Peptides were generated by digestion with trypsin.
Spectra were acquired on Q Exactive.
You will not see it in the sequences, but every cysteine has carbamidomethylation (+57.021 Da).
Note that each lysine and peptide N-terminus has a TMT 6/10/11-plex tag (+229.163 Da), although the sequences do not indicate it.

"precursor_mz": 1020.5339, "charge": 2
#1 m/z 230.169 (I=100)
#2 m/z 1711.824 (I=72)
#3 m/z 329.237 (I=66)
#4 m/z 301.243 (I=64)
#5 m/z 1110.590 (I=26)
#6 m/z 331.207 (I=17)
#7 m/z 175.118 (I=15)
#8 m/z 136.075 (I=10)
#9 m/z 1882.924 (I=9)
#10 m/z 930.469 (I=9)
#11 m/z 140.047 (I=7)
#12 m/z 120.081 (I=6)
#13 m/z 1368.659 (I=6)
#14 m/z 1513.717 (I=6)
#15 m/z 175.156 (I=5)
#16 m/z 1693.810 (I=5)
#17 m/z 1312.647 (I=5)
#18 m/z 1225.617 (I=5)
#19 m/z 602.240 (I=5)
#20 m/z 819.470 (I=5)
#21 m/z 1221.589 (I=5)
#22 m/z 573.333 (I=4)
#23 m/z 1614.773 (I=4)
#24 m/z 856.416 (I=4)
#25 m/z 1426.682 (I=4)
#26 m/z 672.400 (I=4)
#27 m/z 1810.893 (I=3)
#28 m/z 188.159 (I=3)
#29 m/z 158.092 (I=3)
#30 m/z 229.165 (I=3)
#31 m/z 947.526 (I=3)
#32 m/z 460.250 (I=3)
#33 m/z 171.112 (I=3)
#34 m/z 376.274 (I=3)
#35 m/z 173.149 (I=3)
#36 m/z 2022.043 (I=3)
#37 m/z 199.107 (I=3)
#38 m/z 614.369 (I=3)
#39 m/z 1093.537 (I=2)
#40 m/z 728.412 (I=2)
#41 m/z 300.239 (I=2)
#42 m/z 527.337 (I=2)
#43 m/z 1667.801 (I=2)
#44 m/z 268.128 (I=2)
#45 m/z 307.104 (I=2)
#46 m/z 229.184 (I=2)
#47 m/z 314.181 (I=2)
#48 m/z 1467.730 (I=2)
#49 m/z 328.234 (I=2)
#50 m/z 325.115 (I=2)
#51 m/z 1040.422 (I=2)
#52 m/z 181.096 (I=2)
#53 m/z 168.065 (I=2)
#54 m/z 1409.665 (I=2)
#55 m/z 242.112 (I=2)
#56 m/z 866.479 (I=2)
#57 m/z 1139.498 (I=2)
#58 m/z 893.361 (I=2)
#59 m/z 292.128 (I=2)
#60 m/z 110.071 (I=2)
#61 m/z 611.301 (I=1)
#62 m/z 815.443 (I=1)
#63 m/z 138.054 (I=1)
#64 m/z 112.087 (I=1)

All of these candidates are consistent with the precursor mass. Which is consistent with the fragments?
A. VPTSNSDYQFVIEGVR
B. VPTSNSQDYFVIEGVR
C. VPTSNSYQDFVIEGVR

Answer: A (VPTSNSDYQFVIEGVR).

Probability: 0.99
Peak annotations:
immonium R-NH3 112.087
immonium F 120.081
immonium Y 136.075
y1-NH3 158.092
internal PT-CO 171.112
y1 175.118
internal PT-H2O 181.096
internal PT 199.107
cleaved tag 230.169
internal YQ 292.128
a1 301.243
y3-NH3 314.181
b1 329.237
y3 331.207
y4 460.250
b3 527.337
y5 573.333
internal PTSNSD 602.240
b4 614.369
y6 672.400
b5 728.412
b6 815.443
y7 819.470
y15^2 856.416
b7 930.469
y8 947.526
b8 1093.537
y9 1110.590
b9 1221.589
y10 1225.617
y11 1312.647
b10 1368.659
y12-NH3 1409.665
y12 1426.682
b11 1467.730
y13 1513.717
y14 1614.773
y15-H2O 1693.810
y15 1711.824